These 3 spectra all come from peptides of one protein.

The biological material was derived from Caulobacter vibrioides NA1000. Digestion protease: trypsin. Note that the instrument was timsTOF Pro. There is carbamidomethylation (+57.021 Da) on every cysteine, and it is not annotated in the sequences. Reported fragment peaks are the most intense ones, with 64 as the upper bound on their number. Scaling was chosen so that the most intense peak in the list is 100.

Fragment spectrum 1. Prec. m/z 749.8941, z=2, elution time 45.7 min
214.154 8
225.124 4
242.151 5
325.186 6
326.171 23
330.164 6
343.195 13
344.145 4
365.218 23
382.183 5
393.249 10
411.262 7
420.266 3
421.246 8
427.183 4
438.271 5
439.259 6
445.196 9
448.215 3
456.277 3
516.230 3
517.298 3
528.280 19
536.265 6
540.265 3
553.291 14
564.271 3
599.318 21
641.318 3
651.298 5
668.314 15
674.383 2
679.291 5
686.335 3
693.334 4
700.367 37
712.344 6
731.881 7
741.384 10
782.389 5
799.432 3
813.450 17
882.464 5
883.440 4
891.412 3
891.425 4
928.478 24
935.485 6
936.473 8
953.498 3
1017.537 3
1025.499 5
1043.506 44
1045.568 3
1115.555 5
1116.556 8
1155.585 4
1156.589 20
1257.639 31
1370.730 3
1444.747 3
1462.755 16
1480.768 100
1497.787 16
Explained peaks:
  365.218 y(3) +FAK
  528.280 y(4) +Y
  599.318 y(5) +A
  700.367 y(6) +T
  813.450 y(7) +L
  928.478 y(8) +D
  1043.506 y(9) +D
  1156.589 y(10) +L
  1257.639 y(11) +T
  1370.730 y(12) +L
  242.151 b(2) +QL
  343.195 b(3) +T
  456.277 b(4) +L
  686.335 b(6) +DD
  1025.499 y(9)-H2O
  225.124 b(2)-NH3
  325.186 b(3)-H2O
  326.171 b(3)-NH3
  438.271 b(4)-H2O
  439.259 b(4)-NH3
  553.291 b(5)-H2O
  782.389 b(7)-NH3
  882.464 b(8)-H2O
  883.440 b(8)-NH3
  953.498 b(9)-H2O
  1116.556 b(10)-H2O
  214.154 a(2)
  741.384 precursor-NH3^2
  330.164 internal-TLD
  344.145 internal-LDD
  445.196 internal-TLDD
Interpretation: QLTLDDLTAYFAK, 0.99

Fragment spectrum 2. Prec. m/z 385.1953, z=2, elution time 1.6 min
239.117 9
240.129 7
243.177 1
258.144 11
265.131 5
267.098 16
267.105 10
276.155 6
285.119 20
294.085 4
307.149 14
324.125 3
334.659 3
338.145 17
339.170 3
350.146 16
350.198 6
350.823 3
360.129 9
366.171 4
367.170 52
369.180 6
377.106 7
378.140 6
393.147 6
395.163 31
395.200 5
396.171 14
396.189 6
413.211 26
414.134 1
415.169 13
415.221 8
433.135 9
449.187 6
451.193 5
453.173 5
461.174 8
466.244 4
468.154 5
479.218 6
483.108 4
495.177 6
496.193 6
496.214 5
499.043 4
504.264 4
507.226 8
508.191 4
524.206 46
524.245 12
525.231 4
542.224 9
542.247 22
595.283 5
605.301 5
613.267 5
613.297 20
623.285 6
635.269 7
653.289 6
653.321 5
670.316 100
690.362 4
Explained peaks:
  276.155 y(2) +EK
  413.211 y(3) +H
  542.247 y(4) +E
  613.297 y(5) +A
  307.149 y(5)^2
  670.316 y(6) +G
  623.285 b(6)
  258.144 y(2)-H2O
  395.200 y(3)-H2O
  396.189 y(3)-NH3
  524.245 y(4)-H2O
  525.231 y(4)-NH3
  595.283 y(5)-H2O
  653.289 y(6)-NH3
  339.170 b(4)-H2O
  338.145 internal-AEH
Interpretation: VGAEHEK, 0.99

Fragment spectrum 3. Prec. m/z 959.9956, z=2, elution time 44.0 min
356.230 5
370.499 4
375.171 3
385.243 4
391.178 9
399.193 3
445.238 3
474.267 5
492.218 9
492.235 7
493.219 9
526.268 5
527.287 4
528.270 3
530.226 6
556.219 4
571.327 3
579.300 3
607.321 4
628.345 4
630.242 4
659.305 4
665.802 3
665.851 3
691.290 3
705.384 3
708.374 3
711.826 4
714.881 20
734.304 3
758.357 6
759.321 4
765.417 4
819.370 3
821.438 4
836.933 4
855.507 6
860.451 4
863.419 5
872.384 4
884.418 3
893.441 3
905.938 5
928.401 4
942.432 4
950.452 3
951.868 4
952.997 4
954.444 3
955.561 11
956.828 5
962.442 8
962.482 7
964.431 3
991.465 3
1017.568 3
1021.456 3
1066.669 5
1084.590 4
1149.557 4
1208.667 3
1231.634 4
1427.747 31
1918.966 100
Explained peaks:
  474.267 y(4)
  955.561 y(9)
  1084.590 y(10) +E
  1231.634 y(11) +M(ox)
  665.851 y(12)^2 +V
  1427.747 y(13) +P
  391.178 b(3) +FGW
  492.218 b(4) +T
  964.431 b(8)
  1021.456 b(9) +G
  607.321 y(11)-H2O^2
  705.384 y(13)-H2O^2
  1918.966 precursor
  385.243 internal-TIIG
  530.226 internal-PVM(ox)EG
Interpretation: FGWTPVM(ox)EGPTIIGLER, 0.99

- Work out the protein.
  Glutamate--cysteine ligase (CCNA_03527, A0A0H3CDJ0).

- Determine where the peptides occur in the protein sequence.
  QLTLDDLTAYFAK (11-23), VGAEHEK (33-39), FGWTPVMEGPTIIGLER (68-84).

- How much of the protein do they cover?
  The peptides cover 37 of the 453 residues, i.e. 8%.